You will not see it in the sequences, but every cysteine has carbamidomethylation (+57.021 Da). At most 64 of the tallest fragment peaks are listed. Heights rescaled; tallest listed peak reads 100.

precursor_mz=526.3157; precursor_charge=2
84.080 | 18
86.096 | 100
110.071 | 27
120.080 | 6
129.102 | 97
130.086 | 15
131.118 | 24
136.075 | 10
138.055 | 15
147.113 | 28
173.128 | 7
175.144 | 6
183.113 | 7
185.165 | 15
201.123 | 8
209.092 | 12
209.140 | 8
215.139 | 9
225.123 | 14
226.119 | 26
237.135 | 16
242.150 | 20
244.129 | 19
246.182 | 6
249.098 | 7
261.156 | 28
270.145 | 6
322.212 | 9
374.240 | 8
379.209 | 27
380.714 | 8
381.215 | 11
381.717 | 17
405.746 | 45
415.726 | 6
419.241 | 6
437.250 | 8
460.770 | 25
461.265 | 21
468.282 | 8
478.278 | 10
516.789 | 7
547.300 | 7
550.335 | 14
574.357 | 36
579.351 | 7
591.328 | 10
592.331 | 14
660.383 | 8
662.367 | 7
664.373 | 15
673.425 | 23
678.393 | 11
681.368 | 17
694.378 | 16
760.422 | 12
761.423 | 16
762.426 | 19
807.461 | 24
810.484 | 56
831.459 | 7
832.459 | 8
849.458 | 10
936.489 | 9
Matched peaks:
147.113 y_1+
261.156 y_2+
374.240 y_3+
574.357 y_5+
673.425 y_6+
810.484 y_7+
405.746 y_7++
242.150 b_2+
379.209 b_3+
478.278 b_4+
678.393 b_6+
129.102 y_1-H2O+
130.086 y_1-NH3+
244.129 y_2-NH3+
460.770 y_8-H2O++
461.265 y_8-NH3++
225.123 b_2-NH3+
547.300 b_5-H2O+
660.383 b_6-H2O+
173.128 SL-CO internal
183.113 SL-H2O internal
201.123 SL internal
209.140 HV-CO internal
237.135 HV internal
437.250 HVSL internal
84.080 K-NH3 immonium
86.096 L/I immonium
110.071 H immonium
Candidate: IQHVSLINK (confident)
Mods: none | Molecular formula: C47H82N14O13 | Calculated monoisotopic mass: 1050.6186 Da | Precursor error: -1.6 ppm | Explained intensity: 63% | Residues the ladder does not order: I1-Q2, S5-L6

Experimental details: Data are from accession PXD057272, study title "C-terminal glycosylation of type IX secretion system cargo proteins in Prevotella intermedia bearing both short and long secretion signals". Species: Prevotella intermedia ATCC 25611 = DSM 20706. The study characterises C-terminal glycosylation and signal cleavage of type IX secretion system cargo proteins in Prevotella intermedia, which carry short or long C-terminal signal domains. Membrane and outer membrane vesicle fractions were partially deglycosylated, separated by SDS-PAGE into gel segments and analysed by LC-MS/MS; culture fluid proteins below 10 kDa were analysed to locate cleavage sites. Proteolytic enzyme: trypsin. Spectra from Orbitrap Fusion Lumos.